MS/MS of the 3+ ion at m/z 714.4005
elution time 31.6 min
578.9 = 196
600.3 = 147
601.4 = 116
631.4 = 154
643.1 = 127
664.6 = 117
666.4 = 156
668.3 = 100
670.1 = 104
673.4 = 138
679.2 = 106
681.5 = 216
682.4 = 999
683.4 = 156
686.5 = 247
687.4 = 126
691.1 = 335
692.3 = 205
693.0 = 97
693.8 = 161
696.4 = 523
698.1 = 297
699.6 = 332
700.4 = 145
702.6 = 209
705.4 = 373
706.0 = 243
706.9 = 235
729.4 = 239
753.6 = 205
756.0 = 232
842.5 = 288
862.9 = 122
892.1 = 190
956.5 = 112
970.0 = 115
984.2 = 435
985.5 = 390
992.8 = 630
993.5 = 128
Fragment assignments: 631.4 [y5]; 985.5 [y9]; 892.1 [y17²⁺]; 729.4 [b5]; 578.9 [b9²⁺]; 756.0 [b13²⁺]; 862.9 [b15²⁺]; 984.2 [b17²⁺]; 682.4 [b12-H2O²⁺]; 600.3 [b4 or y11²⁺]; 842.5 [b6 or y16²⁺]
Peptide matches:
* [TMT6plex]-EVAAELTGRPGAELTLER (99%)
PTMs: a TMT 6/10/11-plex tag on the N-terminus
Mass error: +4.9 ppm
Cleavages seen: 6 of 17
Protein match: Valine--tRNA ligase, mitochondrial (VARS2, Q5ST30)
Residues: 561-578
Residues the ladder does not order: V2-E5, L6-R9, P10-E13, L14-T15, L16-E17

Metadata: Sample species: Homo sapiens. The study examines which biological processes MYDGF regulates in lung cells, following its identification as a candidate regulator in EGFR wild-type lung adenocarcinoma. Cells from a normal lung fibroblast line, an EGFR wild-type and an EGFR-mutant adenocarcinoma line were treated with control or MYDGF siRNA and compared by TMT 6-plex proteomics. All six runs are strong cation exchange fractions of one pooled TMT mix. Protein in TEABC, TCEP reduction, MMTS alkylation, trypsin digestion, TMT 6-plex labelling and pooling; SCX fractionation then nano reversed-phase C18 LC-MS/MS on an Orbitrap Fusion Lumos. The protein sample was treated with trypsin for digestion. The instrument was Orbitrap Fusion Lumos, and the fragmentation method was CID. Fragments were measured at unit resolution, so match them within 0.5 m/z.